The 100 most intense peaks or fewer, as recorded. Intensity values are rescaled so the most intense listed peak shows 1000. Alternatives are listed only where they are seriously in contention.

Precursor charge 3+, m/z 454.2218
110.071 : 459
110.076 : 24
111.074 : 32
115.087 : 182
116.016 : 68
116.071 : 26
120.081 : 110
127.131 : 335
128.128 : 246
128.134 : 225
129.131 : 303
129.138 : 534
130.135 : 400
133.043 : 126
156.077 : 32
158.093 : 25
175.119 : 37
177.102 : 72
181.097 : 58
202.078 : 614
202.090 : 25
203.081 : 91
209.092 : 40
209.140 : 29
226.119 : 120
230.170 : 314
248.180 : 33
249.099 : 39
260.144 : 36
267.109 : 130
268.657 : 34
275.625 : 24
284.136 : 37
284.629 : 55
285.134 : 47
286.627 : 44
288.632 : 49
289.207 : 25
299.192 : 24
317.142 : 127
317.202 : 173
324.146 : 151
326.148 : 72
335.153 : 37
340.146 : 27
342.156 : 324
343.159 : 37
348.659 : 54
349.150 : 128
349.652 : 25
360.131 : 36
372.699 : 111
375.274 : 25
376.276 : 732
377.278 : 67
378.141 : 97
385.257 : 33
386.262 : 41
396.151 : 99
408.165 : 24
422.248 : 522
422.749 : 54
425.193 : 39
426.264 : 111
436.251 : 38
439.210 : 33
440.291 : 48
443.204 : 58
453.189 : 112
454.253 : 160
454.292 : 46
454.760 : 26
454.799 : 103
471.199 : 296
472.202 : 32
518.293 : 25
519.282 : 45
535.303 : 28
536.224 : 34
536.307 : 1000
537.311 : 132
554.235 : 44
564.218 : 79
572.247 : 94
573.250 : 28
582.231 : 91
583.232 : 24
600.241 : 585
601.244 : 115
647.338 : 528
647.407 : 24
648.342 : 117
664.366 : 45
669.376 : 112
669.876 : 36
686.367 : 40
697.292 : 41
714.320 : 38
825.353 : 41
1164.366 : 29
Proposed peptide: GFHEEPQC(cam)K(tmt)
Confidence: very strong
Theoretical neutral mass: 1359.6444 Da | Cleavages seen: 6 of 8 | Neutral mass: 1359.644 Da
Marked peaks: y1 at 376.276; y2 at 536.307; y2(2+) at 268.657; y3 at 664.366; b3 at 342.156; b4 at 471.199; b5 at 600.241; b6 at 697.292; b6(2+) at 349.150; b7 at 825.353; y2-H2O at 518.293; y2-NH3 at 519.282; y2-NH3(2+) at 260.144; y3-NH3 at 647.338; y4-NH3(2+) at 372.699; b3-H2O at 324.146; b5-H2O at 582.231; b6-H2O(2+) at 340.146; a2 at 177.102; a4 at 443.204; a5 at 572.247; int. PQ at 226.119; int. HE-H2O at 249.099; int. HE at 267.109; int. FH at 285.134; int. HEE-H2O at 378.141; int. HEE at 396.151; immonium H at 110.071; immonium F at 120.081; immonium C(cam) at 133.043; cleaved tag at 230.170; tag reporter at 127.131; tag reporter at 128.128; tag reporter at 128.134; tag reporter at 129.131; tag reporter at 129.138; tag reporter at 130.135; immonium H isotope at 111.074; b3 isotope at 343.159; b6(2+) isotope at 349.652; y1 isotope at 377.278; b4 isotope at 472.202; y2 isotope at 537.311; a5 isotope at 573.250; b5-H2O isotope at 583.232; b5 isotope at 601.244; y3-NH3 isotope at 648.342

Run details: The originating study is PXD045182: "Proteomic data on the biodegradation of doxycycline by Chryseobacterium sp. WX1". Sample source (organism): Chryseobacterium sp. P567. Sample conditions: strain: WX1; material: cells; time: 24 h; medium: doxycycline degradation medium. Digestion protease: trypsin. Recorded with HCD fragmentation (instrument: Orbitrap Exploris 480).